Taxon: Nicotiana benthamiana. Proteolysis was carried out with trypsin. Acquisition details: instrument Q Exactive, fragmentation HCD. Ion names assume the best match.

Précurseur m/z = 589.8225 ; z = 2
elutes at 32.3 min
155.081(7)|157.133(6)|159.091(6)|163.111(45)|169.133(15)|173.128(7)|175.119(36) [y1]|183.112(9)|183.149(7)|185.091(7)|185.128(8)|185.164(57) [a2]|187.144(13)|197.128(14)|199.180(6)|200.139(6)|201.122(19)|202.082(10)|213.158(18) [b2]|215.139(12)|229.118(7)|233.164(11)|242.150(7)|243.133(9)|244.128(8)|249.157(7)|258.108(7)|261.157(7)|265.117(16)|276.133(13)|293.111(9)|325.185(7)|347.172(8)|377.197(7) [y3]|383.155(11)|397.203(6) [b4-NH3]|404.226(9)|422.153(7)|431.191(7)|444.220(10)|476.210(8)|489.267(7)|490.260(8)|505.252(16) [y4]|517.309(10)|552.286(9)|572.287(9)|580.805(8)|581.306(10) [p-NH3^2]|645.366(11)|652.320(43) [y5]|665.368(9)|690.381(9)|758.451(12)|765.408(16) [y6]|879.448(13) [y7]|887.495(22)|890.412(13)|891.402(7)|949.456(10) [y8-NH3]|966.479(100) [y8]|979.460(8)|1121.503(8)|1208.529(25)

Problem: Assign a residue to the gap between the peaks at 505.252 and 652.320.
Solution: A difference of 147.068 is observed; it matches phenylalanine (F), residue mass 147.068.

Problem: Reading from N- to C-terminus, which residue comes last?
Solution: It is arginine (R).

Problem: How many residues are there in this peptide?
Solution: 10 residues long.

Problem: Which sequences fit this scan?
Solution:
* LVSNLFQMAR (99%)